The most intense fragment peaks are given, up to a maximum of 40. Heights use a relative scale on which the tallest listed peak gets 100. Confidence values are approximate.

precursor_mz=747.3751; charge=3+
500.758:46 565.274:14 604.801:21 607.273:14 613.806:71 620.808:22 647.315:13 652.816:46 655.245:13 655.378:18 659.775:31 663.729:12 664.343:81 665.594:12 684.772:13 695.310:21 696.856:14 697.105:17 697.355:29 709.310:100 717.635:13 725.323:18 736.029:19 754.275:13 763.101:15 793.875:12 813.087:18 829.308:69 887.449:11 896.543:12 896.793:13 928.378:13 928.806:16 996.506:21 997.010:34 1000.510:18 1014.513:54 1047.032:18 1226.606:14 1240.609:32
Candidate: KVEQAVETEPEPELRQQTE
Reliability: high
Modified residues: none
Molecular formula: C94H154N26O37
Theoretical neutral mass: 2239.0968 Da
Precursor mass error: +3.0 ppm
Bonds covered: 6 of 18
Order taken from the database: K1-V6, E7-E9, P12-Q17
Interpreted peaks: 500.758 -> y8(2+), 565.274 -> y9(2+), 604.801 -> y10-H2O(2+), 613.806 -> y10(2+), 620.808 -> b11(2+), 655.378 -> b6, 996.506 -> b17(2+), 997.010 -> b17(2+)+i, 1000.510 -> y8, 1014.513 -> b9, 1047.032 -> b18(2+), 1226.606 -> y10, 1240.609 -> b11

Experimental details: Source organism: Homo sapiens. Recorded for this sample: material: CUSA fluid from 5-ALA positive periphery; clinical group: recurrent glioblastoma; extract: <10 kDa filtrate, intact peptides (FASP); pooling: pooled across patients. No protease was used to prepare these peptides. The spectra were recorded on LTQ Orbitrap Elite.